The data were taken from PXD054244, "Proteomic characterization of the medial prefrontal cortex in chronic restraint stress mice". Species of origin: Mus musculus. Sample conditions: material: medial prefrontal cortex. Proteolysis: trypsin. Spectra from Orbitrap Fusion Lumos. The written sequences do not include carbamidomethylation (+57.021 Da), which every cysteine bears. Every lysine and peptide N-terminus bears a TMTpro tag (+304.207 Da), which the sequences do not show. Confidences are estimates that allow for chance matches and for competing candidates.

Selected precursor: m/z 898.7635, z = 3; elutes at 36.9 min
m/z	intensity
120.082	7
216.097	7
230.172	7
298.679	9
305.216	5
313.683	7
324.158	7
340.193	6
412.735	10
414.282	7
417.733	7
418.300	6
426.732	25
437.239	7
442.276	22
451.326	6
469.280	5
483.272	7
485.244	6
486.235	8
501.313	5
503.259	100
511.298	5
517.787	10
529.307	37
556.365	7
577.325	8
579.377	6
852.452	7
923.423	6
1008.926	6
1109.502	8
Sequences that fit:
* HSPPELSQEEFGESFADPGSSR, 0.90
Precursor error: +5.8 ppm | Share of listed intensity explained: 77% | Backbone bonds with an ion: 7 of 21 | Precursor neutral mass: 2693.269 Da | Stretches of unproven order: P4-E5, S7-E13, S14-D17, P18-R22
Ion assignments: y5 = 503.26, y9 = 923.42, b1 = 442.28, b2 = 529.31, b3++ = 313.68, b5 = 852.45, b5++ = 426.73, b6++ = 483.27, y5-H2O = 485.24, y5-NH3 = 486.24, b2-H2O = 511.30, b7-H2O++ = 517.79, a1 = 414.28, a2 = 501.31, internal SQ = 216.10, internal PPE = 324.16, internal PPEL = 437.24, immonium F = 120.08, cleaved tag = 305.22